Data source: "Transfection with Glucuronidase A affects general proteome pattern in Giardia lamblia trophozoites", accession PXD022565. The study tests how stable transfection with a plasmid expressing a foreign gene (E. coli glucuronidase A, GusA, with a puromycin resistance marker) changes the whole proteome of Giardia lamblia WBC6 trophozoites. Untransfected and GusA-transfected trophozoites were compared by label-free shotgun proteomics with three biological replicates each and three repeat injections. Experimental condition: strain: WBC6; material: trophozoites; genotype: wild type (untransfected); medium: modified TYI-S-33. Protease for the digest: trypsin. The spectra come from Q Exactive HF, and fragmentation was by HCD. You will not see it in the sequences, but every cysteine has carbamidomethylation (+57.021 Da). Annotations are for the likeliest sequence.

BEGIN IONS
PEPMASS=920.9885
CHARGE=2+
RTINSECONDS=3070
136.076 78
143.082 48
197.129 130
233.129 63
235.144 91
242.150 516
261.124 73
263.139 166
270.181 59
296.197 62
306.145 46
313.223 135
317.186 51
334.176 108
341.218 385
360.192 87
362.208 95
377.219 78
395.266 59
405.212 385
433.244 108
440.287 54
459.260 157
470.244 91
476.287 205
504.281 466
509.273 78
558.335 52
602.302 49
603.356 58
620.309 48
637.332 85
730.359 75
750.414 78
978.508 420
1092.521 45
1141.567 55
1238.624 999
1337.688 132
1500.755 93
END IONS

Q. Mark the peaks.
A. 509.273 -> y4; 637.332 -> y5 +Q; 750.414 -> y6 +L; 978.508 -> y8 +PM; 1141.567 -> y9 +Y; 1238.624 -> y10 +P; 1337.688 -> y11 +V; 1500.755 -> y12 +Y; 143.082 -> b2 +AA; 242.150 -> b3 +V; 341.218 -> b4 +V; 504.281 -> b5 +Y; 603.356 -> b6 +V; 405.212 -> y3-NH3; 620.309 -> y5-NH3; 313.223 -> a4; 476.287 -> a5; 197.129 -> int. VP; 233.129 -> int. PY-CO; 235.144 -> int. VY-CO; 261.124 -> int. PY; 263.139 -> int. VY; 270.181 -> int. AVV; 360.192 -> int. YVP; 362.208 -> int. VVY; 433.244 -> int. AVVY; 459.260 -> int. VYVP; 470.244 -> int. PMLQ; 602.302 -> int. PYPML; 730.359 -> int. PYPMLQ; 136.076 -> immonium Y

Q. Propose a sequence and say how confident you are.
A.
1. AAVVYVPYPMLQSFQK	99%

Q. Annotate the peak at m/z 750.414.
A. That peak, m/z 750.414, is y6: the last 6 residues (LQSFQK), charge 1+.

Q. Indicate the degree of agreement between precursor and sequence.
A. The m/z should be 920.9869 in theory, so the error is +1.7 ppm.